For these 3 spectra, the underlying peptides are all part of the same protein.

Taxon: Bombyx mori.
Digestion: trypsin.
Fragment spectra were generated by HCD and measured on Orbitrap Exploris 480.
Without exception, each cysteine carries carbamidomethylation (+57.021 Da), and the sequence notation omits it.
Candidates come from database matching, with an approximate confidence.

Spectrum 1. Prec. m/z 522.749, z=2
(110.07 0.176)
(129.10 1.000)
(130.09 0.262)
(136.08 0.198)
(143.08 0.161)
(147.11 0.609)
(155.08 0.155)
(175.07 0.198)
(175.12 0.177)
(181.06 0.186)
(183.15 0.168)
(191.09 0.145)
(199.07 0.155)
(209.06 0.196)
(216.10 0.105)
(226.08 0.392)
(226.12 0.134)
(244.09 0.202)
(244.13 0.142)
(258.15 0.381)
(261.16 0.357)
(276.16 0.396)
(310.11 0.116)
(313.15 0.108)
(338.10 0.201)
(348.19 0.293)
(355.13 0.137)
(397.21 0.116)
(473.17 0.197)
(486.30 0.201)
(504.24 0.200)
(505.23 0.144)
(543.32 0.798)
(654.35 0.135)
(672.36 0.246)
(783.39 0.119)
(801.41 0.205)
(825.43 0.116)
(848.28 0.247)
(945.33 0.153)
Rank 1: ENEEGPIEK (prob. 0.99)
Identified fragments:
* 147.11 = y1
* 276.16 = y2
* 486.30 = y4
* 543.32 = y5
* 672.36 = y6
* 801.41 = y7
* 244.09 = b2
* 129.10 = y1-H2O
* 130.09 = y1-NH3
* 258.15 = y2-H2O
* 654.35 = y6-H2O
* 783.39 = y7-H2O
* 226.08 = b2-H2O
* 355.13 = b3-H2O
* 216.10 = a2
* 155.08 = int. GP
* 397.21 = int. EGPI

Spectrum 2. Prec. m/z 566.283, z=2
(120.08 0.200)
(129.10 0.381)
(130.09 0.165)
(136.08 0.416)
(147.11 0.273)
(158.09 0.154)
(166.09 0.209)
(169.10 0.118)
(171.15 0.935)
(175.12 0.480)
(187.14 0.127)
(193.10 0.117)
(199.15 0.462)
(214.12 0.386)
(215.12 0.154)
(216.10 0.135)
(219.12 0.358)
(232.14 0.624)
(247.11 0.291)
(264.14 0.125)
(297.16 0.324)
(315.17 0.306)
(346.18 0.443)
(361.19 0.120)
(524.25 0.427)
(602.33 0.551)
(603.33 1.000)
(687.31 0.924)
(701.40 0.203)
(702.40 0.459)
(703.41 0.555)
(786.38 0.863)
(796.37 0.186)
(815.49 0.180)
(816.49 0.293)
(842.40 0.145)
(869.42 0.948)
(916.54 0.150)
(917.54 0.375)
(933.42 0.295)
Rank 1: VVM(+15.99)VYYEGR (prob. 0.99)
Identified fragments:
* 175.12 = y1
* 232.14 = y2
* 361.19 = y3
* 524.25 = y4
* 687.31 = y5
* 786.38 = y6
* 933.42 = y7
* 199.15 = b2
* 346.18 = b3
* 158.09 = y1-NH3
* 869.42 = y7-CH4SO
* 171.15 = a2
* 219.12 = int. VM(+15.99)-CO
* 247.11 = int. VM(+15.99)
* 136.08 = immonium Y

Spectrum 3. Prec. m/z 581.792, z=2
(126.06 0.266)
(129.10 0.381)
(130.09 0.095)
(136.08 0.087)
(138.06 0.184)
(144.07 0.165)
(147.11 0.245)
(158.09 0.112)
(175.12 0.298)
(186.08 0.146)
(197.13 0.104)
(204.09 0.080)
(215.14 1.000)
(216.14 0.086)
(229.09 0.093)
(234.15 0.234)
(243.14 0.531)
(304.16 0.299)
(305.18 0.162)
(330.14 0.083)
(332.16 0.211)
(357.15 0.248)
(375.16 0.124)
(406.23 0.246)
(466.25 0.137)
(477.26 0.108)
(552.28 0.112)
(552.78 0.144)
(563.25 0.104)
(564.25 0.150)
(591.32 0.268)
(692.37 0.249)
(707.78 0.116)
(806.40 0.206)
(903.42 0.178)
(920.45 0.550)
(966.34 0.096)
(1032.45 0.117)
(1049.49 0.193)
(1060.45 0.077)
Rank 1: LENNTNATASK (prob. 0.99)
Identified fragments:
* 147.11 = y1
* 234.15 = y2
* 305.18 = y3
* 406.23 = y4
* 591.32 = y6
* 692.37 = y7
* 806.40 = y8
* 920.45 = y9
* 1049.49 = y10
* 243.14 = b2
* 129.10 = y1-H2O
* 130.09 = y1-NH3
* 903.42 = y9-NH3
* 215.14 = a2
* 229.09 = int. NN

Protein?
FK506-binding protein (FKBP45, Q4JI71).

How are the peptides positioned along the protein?
LENNTNATASK (122-132), ENEEGPIEK (280-288), VVMVYYEGR (316-324).

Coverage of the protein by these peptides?
7% of the sequence (29 out of 402 residues).